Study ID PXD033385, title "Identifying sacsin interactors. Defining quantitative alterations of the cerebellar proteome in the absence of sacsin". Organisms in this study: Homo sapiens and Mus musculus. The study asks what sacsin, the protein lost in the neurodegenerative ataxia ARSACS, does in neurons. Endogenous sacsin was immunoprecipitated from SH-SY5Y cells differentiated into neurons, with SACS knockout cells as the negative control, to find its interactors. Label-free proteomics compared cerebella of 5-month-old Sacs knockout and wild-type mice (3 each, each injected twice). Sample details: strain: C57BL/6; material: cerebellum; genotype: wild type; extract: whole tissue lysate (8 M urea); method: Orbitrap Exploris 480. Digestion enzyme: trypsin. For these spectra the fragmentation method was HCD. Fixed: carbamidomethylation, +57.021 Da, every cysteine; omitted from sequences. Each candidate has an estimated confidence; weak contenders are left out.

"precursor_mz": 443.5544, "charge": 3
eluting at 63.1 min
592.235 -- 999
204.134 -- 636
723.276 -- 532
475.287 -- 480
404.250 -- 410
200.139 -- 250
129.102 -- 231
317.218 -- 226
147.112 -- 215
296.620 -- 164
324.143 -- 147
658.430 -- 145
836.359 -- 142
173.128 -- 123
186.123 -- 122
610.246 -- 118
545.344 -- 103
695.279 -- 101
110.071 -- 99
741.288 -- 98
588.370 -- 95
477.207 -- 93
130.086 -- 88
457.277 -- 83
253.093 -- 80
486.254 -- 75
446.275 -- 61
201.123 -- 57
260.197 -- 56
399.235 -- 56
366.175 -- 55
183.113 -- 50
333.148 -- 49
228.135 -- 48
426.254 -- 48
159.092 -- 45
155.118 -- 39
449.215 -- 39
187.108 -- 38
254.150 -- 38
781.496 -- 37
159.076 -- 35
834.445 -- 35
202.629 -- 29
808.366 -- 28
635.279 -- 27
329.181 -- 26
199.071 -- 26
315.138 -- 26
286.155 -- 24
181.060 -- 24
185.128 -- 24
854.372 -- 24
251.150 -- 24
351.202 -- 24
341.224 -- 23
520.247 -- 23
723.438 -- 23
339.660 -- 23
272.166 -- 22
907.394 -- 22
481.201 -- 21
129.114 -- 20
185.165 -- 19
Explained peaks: 110.071: immonium H; 129.102: y1-H2O; 130.086: y1-NH3; 147.112: y1; 159.076: AS internal; 173.128: SL-CO internal; 183.113: SL-H2O internal; 185.128: LA internal; 186.123: y2-H2O; 187.108: y2-NH3; 201.123: SL internal; 202.629: y4^2; 204.134: y2; 251.150: LH internal; 253.093: HD internal; 296.620: b5-H2O^2; 317.218: y3; 329.181: ASLG internal; 351.202: y7-H2O^2; 366.175: DLH internal; 404.250: y4; 457.277: y5-H2O; 475.287: y5; 477.207: b4-H2O; 481.201: DLHD internal; 486.254: y9^2; 588.370: y6; 592.235: b5-H2O; 610.246: b5; 723.276: b6-H2O; 741.288: b6; 834.445: y8; 836.359: b7-H2O; 854.372: b7; 907.394: b8-H2O
Call: EDLHDMLASLGK (prob. 99%)
Calculated mass: 1327.6442 Da
Matched intensity: 78%
Bond coverage: 9 of 11
Observed mass: 1327.641 Da
Residues whose order the peaks leave open: E1-L3